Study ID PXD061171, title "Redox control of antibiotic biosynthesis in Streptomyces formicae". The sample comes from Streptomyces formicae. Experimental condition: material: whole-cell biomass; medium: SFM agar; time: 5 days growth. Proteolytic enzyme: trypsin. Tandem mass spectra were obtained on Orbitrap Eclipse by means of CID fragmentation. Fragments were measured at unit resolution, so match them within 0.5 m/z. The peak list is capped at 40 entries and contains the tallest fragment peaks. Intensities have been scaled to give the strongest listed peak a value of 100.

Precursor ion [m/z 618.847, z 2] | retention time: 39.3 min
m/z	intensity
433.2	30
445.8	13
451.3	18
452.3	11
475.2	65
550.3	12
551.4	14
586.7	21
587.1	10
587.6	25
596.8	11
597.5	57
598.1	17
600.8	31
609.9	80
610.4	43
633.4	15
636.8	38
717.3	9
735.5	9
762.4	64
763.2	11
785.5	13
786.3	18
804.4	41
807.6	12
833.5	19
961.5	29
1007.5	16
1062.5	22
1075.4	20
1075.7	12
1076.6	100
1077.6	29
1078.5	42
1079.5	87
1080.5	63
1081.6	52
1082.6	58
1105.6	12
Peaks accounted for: 433.2 b1, 475.2 y5, 609.9 precursor-H2O++, 633.4 b3, 717.3 y7, 762.4 b4, 786.3 y8-H2O, 804.4 y8, 833.5 b5, 961.5 b7, 1062.5 b8
Assignment: [TMTpro]-QSLEAGATR
Estimated confidence: 99%
Lower-ranked matches: n/a
PTMs: a TMTpro tag on the N-terminus
Calculated monoisotopic mass: 1235.6795 Da
Matched intensity: 31%
Bond coverage: 7 of 8
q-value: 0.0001
Measured neutral mass: 1235.679 Da
Order not shown by the fragments: G6-A7